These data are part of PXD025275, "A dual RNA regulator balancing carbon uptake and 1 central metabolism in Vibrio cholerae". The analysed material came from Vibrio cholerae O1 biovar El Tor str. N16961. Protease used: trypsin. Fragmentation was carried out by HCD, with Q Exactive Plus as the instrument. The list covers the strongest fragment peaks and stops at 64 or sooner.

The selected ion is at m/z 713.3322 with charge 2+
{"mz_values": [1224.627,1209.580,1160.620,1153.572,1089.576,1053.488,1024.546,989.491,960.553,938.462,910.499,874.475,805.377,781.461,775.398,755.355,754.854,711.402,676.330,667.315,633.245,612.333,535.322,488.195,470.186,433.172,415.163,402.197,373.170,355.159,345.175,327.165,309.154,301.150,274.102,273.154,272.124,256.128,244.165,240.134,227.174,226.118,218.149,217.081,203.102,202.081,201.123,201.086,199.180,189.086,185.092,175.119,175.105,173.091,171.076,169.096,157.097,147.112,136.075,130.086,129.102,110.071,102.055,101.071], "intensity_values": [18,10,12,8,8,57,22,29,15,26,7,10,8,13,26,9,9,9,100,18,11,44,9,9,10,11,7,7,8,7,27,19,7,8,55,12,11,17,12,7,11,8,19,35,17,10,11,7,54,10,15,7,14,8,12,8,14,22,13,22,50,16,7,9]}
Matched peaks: 676.330: y6 | 1053.488: y9 | 274.102: b3 | 129.102: y1-H2O | 612.333: y6-CH4SO | 217.081: b2 | 989.491: y9-CH4SO | 345.175: a4 | 775.398: y7 | 938.462: y8 | 147.112: y1 | 130.086: y1-NH3 | 136.075: imm. Y | 244.165: y2 | 433.172: int(PM[Oxidation]ST) | 272.124: int(DGV) | 633.245: b6-H2O | 470.186: b5-H2O | 1209.580: y11 | 189.086: a2 | 488.195: b5 | 711.402: y7-CH4SO | 373.170: b4 | 355.159: b4-H2O
Top hit: TDGVDYVPM[Oxidation]STPK
Conf.: 0.99
Monoisotopic mass: 1424.6493 Da
Precursor mass error: +0.4 ppm
Explained intensity: 55%
Neutral mass: 1424.650 Da